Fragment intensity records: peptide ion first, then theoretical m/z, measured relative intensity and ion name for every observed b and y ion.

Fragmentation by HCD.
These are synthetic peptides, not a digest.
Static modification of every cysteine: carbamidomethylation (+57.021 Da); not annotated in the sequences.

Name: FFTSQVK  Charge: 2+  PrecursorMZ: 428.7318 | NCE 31
147.113; 6 = y1
246.181; 13 = y2
295.144; 9 = b2
355.198; 1 = y6 2+
374.240; 5 = y3
396.192; 1 = b3
461.272; 18 = y4
562.320; 100 = y5
709.388; 40 = y6

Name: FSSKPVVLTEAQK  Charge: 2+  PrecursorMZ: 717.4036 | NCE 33
147.113; 9 = y1
235.108; 6 = b2
275.171; 5 = y2
322.140; 2 = b3
346.208; 11 = y3
429.758; 1 = b8 2+
450.235; 5 = b4
475.251; 7 = y4
480.282; 2 = b9 2+
492.790; 7 = y9 2+
544.803; 1 = b10 2+
547.287; 2 = b5
556.837; 7 = y10 2+
576.299; 13 = y5
580.322; 1 = b11 2+
600.353; 3 = y11 2+
643.869; 4 = y12 2+
646.356; 3 = b6
689.383; 15 = y6
745.424; 5 = b7
788.451; 12 = y7
858.508; 3 = b8
887.520; 5 = y8
959.556; 2 = b9
984.572; 100 = y9
1088.599; 2 = b10
1112.667; 2 = y10
1159.636; 3 = b11
1199.699; 4 = y11
1286.731; 1 = y12
1287.694; 2 = b12

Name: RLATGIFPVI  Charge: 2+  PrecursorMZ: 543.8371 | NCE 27
132.102; 4 = y1
231.170; 4 = y2
306.695; 1 = b6 2+
328.223; 42 = y3
380.229; 8 = b7 2+
428.756; 12 = b8 2+
475.292; 8 = y4
499.299; 1 = b5
612.383; 25 = b6
759.451; 100 = b7
955.572; 10 = b9

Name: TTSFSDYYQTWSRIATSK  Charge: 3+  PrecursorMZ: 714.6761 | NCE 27
147.113; 12 = y1
203.103; 34 = b2
234.145; 6 = y2
290.135; 2 = b3
335.193; 6 = y3
589.320; 4 = y10 2+
670.852; 15 = y11 2+
752.383; 18 = y12 2+
762.447; 3 = y7
809.897; 16 = y13 2+
853.413; 50 = y14 2+
926.947; 29 = y15 2+
948.526; 3 = y8
970.463; 100 = y16 2+
1020.987; 5 = y17 2+
1049.574; 4 = y9
1177.632; 4 = y10

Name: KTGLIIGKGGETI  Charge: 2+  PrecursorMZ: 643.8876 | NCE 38
132.102; 34 = y1
230.150; 42 = b2
233.150; 92 = y2
287.171; 14 = b3
342.226; 2 = b7 2+
362.192; 1 = y3
400.255; 40 = b4
463.295; 2 = b10 2+
476.235; 4 = y5
513.340; 44 = b5
527.816; 3 = b11 2+
578.340; 4 = b12 2+
604.330; 41 = y6
626.424; 18 = b6
661.352; 100 = y7
683.445; 10 = b7
774.436; 56 = y8
811.540; 5 = b8
868.561; 2 = b9
887.520; 20 = y9
925.583; 3 = b10
1000.604; 3 = y10
1054.625; 5 = b11
1057.625; 11 = y11
1158.673; 4 = y12

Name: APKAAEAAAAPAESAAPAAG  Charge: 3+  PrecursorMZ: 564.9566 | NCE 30
147.076; 63 = y2
169.097; 73 = b2
218.114; 7 = y3
297.192; 7 = b3
315.166; 100 = y4
320.177; 15 = b7 2+
355.695; 41 = b8 2+
386.203; 11 = y5
391.214; 58 = b9 2+
426.732; 11 = b10 2+
439.266; 9 = b5
568.309; 25 = b6
575.299; 7 = b13 2+
618.815; 33 = b14 2+
639.346; 52 = b7
654.333; 23 = b15 2+
689.852; 12 = b16 2+
710.383; 80 = b8
781.420; 83 = b9
841.405; 15 = y10
852.457; 99 = b10

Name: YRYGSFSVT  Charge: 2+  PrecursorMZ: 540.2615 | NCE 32
120.066; 72 = y1
219.134; 18 = y2
306.166; 1 = y3
314.148; 1 = b5 2+
320.172; 8 = b2
387.682; 2 = b6 2+
431.198; 11 = b7 2+
458.730; 1 = y8 2+
480.732; 1 = b8 2+
483.235; 1 = b3
540.257; 3 = b4
540.266; 3 = y5
627.289; 15 = b5
774.357; 26 = b6
861.389; 100 = b7
916.452; 1 = y8
960.457; 26 = b8

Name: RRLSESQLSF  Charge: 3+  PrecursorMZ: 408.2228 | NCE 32
157.108; 4 = b2 2+
166.086; 72 = y1
253.118; 16 = y2
321.688; 10 = b5 2+
365.204; 17 = b6 2+
429.233; 100 = b7 2+
485.775; 15 = b8 2+
529.291; 17 = b9 2+
729.400; 4 = b6
857.459; 7 = b7

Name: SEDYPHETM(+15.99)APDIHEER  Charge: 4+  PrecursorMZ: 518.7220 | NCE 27
175.119; 7 = y1
217.082; 34 = b2
285.635; 12 = y4 2+
304.162; 2 = y2
332.109; 9 = b3
342.177; 33 = y5 2+
433.204; 9 = y3
448.217; 16 = y7 2+
483.736; 4 = y8 2+
494.221; 15 = y12 3+
526.572; 82 = y13 3+
557.253; 2 = y9 2+
570.263; 10 = y4
580.926; 14 = y14 3+
607.777; 3 = y10 2+
619.269; 100 = y15 3+
662.283; 12 = y16 3+
672.298; 5 = y11 2+
683.347; 2 = y5
740.828; 7 = y12 2+
789.354; 12 = y13 2+
798.374; 2 = y6
895.427; 8 = y7
966.464; 2 = y8